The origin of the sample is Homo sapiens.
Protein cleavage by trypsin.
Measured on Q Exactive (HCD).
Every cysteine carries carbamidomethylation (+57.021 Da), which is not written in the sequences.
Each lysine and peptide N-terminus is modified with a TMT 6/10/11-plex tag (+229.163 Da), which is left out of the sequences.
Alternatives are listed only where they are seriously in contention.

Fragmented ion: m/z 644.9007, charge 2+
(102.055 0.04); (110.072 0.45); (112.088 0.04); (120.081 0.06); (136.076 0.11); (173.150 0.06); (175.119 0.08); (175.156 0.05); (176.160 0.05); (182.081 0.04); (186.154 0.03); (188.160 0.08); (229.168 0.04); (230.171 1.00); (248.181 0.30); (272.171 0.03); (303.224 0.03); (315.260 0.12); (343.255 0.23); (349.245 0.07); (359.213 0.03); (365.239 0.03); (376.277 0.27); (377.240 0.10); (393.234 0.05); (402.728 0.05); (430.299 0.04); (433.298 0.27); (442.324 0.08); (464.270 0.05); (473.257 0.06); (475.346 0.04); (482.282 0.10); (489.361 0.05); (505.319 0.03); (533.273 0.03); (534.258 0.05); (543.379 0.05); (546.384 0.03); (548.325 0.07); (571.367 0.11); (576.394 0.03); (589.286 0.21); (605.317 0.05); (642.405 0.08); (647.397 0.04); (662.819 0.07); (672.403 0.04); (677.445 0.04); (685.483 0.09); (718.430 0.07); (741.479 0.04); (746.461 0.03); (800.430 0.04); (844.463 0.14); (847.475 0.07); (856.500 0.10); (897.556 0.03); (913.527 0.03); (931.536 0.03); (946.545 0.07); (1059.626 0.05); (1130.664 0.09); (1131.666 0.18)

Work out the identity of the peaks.
376.277 [y1 +K]; 433.298 [y2 +G]; 548.325 [y3 +D]; 647.397 [y4 +V]; 718.430 [y5 +A]; 847.475 [y6 +E]; 946.545 [y7 +V]; 343.255 [b1 +L]; 442.324 [b2 +V]; 571.367 [b3 +E]; 642.405 [b4 +A]; 741.479 [b5 +V]; 856.500 [b6 +D]; 913.527 [b7 +G]; 315.260 [a1]; 102.055 [imm E]; 230.171 [whole tag]

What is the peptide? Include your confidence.
LVEAVDGK
How sure: 0.95

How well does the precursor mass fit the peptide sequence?
Using the theoretical m/z of 644.8975, one obtains an error of +5.0 ppm.

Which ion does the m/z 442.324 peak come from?
m/z 442.324 = b2; the first 2 residues (LV), charge 1+.

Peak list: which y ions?
y1, y2, y3, y4, y5, y6 and y7.

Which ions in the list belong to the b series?
b1, b2, b3, b4, b5, b6 and b7.